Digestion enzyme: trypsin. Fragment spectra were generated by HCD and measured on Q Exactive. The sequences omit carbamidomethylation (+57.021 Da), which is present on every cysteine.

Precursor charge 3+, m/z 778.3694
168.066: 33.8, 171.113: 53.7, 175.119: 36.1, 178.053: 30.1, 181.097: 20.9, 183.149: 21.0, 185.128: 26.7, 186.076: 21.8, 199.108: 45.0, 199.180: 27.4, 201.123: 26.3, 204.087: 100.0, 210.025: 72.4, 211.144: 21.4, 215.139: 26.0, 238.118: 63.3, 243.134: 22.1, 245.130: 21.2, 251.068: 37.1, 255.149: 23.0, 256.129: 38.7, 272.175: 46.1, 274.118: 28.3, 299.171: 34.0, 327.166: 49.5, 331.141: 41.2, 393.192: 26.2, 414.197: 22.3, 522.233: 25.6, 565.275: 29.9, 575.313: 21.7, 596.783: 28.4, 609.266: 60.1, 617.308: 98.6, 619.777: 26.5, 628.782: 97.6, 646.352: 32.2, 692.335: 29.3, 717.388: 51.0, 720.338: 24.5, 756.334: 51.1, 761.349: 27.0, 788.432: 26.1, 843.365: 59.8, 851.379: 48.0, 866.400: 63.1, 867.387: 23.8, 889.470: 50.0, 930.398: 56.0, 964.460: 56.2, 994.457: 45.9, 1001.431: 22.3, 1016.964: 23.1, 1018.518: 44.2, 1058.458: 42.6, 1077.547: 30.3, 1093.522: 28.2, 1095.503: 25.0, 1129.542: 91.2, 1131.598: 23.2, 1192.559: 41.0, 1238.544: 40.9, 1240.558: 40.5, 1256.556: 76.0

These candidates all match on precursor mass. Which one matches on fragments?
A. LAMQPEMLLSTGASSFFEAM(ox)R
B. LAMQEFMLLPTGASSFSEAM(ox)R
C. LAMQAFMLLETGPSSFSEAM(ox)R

It is B, LAMQEFMLLPTGASSFSEAM(ox)R. Matching b and y ions: 4 for A, 16 for B and 8 for C.

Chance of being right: 99%
Peak annotations: 175.119: y1; 393.192: y3; 522.233: y4; 609.266: y5; 756.334: y6; 843.365: y7; 930.398: y8; 1001.431: y9; 1058.458: y10; 1256.556: y12; 628.782: y12^2; 185.128: b2; 720.338: b6; 851.379: b7; 964.460: b8; 1077.547: b9; 692.335: y6-CH4SO; 866.400: y8-CH4SO; 994.457: y10-CH4SO; 1095.503: y11-CH4SO; 1192.559: y12-CH4SO; 1238.544: y12-H2O; 596.783: y12-CH4SO^2; 619.777: y12-H2O^2; 238.118: int(PTG-H2O); 256.129: int(PTG); 327.166: int(PTGA); 331.141: int(AMQ); 414.197: int(PTGAS)